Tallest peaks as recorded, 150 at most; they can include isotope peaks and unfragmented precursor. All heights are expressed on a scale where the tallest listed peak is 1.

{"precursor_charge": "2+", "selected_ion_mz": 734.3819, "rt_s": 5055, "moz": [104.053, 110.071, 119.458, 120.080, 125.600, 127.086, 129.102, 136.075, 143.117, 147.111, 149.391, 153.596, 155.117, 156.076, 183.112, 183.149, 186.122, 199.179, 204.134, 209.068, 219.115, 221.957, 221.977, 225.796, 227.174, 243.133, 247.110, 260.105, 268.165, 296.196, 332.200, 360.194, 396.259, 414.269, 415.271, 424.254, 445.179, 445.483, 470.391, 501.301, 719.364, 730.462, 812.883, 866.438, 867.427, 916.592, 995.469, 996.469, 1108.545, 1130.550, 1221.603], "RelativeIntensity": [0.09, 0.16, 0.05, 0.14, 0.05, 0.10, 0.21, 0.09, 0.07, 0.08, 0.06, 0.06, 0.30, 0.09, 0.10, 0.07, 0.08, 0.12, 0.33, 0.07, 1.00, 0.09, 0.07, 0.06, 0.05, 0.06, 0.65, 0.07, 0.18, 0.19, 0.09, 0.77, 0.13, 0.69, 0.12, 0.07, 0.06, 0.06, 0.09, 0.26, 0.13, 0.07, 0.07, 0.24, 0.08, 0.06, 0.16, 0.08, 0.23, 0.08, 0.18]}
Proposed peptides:
* M[+15.9949]VLLEFSMSPLGK [almost certain]
Chemical formula: C66H110N14O19S2
Matched intensity: 66%
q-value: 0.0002
Explained peaks: 147.111 [y1], 204.134 [y2], 414.269 [y4], 501.301 [y5], 866.438 [y8], 247.110 [b2], 360.194 [b3], 129.102 [y1-H2O], 186.122 [y2-H2O], 396.259 [y4-H2O], 183.112 [b2-CH4SO], 296.196 [b3-CH4SO], 219.115 [a2], 332.200 [a3], 199.179 [int. LL-CO], 227.174 [int. LL], 243.133 [int. LE], 268.165 [int. PLG], 104.053 [imm(M)], 120.080 [imm(F)], 415.271 [y4 13C]

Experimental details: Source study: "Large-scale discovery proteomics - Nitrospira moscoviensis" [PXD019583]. The sample was prepared from Nitrospira moscoviensis. The digest was prepared with trypsin. The peptides were measured on Q Exactive.